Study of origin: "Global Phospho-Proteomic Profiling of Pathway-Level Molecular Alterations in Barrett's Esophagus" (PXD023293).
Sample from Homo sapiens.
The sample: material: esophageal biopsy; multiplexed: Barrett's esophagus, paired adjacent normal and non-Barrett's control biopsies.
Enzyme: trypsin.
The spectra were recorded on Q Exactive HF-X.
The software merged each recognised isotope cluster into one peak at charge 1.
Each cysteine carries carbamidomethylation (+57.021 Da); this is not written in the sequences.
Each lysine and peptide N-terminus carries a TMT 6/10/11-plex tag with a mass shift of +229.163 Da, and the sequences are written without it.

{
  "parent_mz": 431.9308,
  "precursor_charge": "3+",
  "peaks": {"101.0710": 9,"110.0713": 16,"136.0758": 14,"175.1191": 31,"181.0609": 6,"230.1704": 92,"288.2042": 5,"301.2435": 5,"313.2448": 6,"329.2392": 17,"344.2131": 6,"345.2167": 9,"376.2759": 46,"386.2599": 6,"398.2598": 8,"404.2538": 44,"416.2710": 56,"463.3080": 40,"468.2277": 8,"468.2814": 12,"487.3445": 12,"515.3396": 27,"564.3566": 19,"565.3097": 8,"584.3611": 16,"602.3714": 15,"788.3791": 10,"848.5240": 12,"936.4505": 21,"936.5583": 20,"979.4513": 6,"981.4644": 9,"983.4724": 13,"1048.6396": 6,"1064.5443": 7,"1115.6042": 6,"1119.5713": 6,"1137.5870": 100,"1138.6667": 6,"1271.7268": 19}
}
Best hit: VSVSQTSK (confidence 0.99)
Modifications: only the fixed ones
Theoretical neutral mass: 1292.7706 Da
Precursor mass error: +0.0 ppm
Backbone bonds with an ion: 7 of 7
Protein match: Coagulation factor IX (F9, P00740)
Observed mass: 1292.771 Da
Assignments: 230.1704 = cleaved tag, 416.2710 = b2, 376.2759 = y1, 463.3080 = y2, 515.3396 = b3, 564.3566 = y3, 329.2392 = b1, 584.3611 = b4-H2O, 602.3714 = b4, 487.3445 = a3, 101.0710 = Q immonium, 398.2598 = b2-H2O, 301.2435 = a1